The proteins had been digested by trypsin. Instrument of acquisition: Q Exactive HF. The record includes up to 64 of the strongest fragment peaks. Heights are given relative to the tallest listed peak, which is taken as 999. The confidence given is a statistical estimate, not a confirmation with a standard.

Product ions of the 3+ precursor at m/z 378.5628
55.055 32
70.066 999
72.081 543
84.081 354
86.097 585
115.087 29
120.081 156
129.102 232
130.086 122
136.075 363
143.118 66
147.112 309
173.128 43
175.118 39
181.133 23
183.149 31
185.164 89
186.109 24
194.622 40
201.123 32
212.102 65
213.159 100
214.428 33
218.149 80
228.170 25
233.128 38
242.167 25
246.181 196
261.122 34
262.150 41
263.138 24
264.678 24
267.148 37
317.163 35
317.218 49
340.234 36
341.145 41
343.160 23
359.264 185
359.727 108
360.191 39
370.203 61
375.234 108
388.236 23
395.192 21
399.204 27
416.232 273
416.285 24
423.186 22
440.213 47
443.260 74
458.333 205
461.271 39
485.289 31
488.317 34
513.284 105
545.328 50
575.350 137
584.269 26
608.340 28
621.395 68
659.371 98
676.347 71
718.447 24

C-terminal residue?
Lysine, written K.

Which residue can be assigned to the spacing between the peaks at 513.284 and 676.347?
Gap of 163.063 observed, consistent with residue mass 163.063 for tyrosine (Y).

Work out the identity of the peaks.
147.112 [y1 +K], 246.181 [y2 +V], 359.264 [y3 +I], 458.333 [y4 +V], 621.395 [y5 +Y], 718.447 [y6 +P], 359.727 [y6++], 317.163 [b3 +KMG], 416.232 [b4 +V], 513.284 [b5 +P], 676.347 [b6 +Y], 129.102 [y1-H2O], 130.086 [y1-NH3], 228.170 [y2-H2O], 399.204 [b4-NH3], 388.236 [a4], 485.289 [a5], 185.164 [VI-CO internal], 213.159 [VI internal], 233.128 [PY-CO internal], 261.122 [PY internal], 263.138 [YV internal], 360.191 [VPY internal], 70.066 [imm P], 72.081 [imm V], 84.081 [imm K-NH3], 86.097 [imm L/I], 136.075 [imm Y]

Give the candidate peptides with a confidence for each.
KMGVPYVIVK, very high
Apparently also in the isolation window: TKNVISLLSR [z=3] - 175.118 [y1], 262.150 [y2], 375.234 [y3], 443.260 [b4], 488.317 [y4], 575.350 [y5]